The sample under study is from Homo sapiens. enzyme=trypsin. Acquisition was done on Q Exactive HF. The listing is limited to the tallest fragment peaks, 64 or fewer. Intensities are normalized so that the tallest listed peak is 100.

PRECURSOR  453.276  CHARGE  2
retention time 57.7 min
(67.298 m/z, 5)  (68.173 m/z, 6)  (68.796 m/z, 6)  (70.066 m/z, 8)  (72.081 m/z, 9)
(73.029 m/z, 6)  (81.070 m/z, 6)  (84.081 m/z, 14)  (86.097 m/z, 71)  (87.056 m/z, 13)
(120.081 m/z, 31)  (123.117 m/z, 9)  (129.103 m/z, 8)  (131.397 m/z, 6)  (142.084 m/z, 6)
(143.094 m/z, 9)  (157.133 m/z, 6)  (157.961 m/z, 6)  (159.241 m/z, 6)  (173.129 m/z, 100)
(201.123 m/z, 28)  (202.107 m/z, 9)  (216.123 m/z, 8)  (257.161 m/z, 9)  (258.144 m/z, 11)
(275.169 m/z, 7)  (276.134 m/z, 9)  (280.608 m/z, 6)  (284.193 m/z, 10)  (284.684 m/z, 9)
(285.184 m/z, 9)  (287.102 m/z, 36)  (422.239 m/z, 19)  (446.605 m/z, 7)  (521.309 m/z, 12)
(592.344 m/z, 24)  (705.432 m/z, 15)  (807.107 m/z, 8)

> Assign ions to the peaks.
mz,ion
275.169,y2
422.239,y3
521.309,y4
592.344,y5
705.432,y6
201.123,b2
129.103,y1-H2O
257.161,y2-H2O
258.144,y2-NH3
173.129,a2
276.134,internal FQ
72.081,V immonium
84.081,K-NH3 immonium
86.097,L/I immonium
120.081,F immonium

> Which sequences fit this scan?
SLIAVFQK
Assignment confidence: 0.99

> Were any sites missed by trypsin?
None.

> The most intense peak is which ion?
At m/z 173.129 the ion is a2, which denotes the first 2 residues (SL), charge 1+, minus CO.